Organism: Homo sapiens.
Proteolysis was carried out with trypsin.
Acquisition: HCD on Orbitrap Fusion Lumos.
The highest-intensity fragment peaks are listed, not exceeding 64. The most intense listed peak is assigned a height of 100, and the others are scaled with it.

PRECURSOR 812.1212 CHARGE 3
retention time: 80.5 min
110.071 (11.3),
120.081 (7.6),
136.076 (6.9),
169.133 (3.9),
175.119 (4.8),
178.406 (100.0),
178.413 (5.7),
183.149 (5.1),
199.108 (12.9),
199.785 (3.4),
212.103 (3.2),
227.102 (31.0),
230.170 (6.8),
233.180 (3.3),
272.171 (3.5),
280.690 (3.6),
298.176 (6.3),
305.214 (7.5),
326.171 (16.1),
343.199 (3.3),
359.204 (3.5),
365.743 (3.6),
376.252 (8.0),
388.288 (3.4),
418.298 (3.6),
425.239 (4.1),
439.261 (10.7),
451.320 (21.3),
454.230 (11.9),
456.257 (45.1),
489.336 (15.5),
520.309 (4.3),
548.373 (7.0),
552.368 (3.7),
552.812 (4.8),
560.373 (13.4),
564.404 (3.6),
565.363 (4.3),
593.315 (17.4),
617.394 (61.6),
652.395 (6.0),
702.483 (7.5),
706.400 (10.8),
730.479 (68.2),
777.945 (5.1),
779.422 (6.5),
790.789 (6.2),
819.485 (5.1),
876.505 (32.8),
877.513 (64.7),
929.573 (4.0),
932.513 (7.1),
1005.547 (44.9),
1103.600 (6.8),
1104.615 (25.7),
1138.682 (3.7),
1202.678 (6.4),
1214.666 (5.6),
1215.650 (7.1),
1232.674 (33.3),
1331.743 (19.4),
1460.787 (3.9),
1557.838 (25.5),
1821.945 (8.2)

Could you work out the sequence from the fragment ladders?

A precursor at m/z 812.1212 with charge 3+ means a neutral mass of 2433.342 Da.

Reading the y ions from the C-terminus, with water plus a proton (19.018) as the start:
y1 175.119: +156.101 = R
y2 272.171: +97.052 = P
y3 359.204: +87.033 = S
y4 456.257: +97.053 = P
y5 593.315: +137.058 = H
y6 706.400: +113.085 = L/I
y7 819.485: +113.085 = L/I
y8 876.505: +57.020 = G
y9 1005.547: +129.042 = E
y10 1104.615: +99.068 = V
y11 1232.674: +128.059 = Q
y12 1331.743: +99.069 = V
y13 1460.787: +129.044 = E
y14 1557.838: +97.051 = P
From the end of the y ladder to the whole peptide (MH+): 876.51 = a gap, not read here

In the b series, reading runs from the N-terminus and begins at a proton (1.007):
b1 376.252: +375.245 = A with the terminal +304.21
b2 489.336: +113.084 = L/I
b3 560.373: +71.037 = A
b4 617.394: +57.021 = G
b5 730.479: +113.085 = L/I
b6 877.513: +147.034 = M(+15.99)
b8 1103.600: +226.087 = a gap, perhaps E + P
b9 1202.678: +99.078 = V

Assigned peptide (tmtpro)-ALAGLM(ox)PEVQVEGLLHPSPR, theoretical mass 2433.337 Da. The masses do not tell L from I, so that choice is not read from the ladders.

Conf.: firm, 99%
Fragment matches: 110.07 [Imm-H]; 175.12 [y1+]; 199.11 [internal PE-CO]; 227.10 [internal PE]; 272.17 [y2+]; 305.21 [whole tag]; 326.17 [internal PEV]; 359.20 [y3+]; 376.25 [b1+]; 454.23 [internal PEVQ]; 456.26 [y4+]; 489.34 [b2+]; 552.81 [y10++]; 560.37 [b3+]; 593.32 [y5+]; 617.39 [b4+]; 702.48 [a5+]; 706.40 [y6+]; 730.48 [b5+]; 779.42 [y14++]; 790.79 [prec-CH4SO+++]; 819.49 [y7+]; 876.51 [y8+]; 877.51 [b6+]; 1005.55 [y9+]; 1103.60 [b8+]; 1104.62 [y10+]; 1138.68 [b9-CH4SO+]; 1202.68 [b9+]; 1214.67 [y11-H2O+]; 1215.65 [y11-NH3+]; 1232.67 [y11+]; 1331.74 [y12+]; 1460.79 [y13+]; 1557.84 [y14+]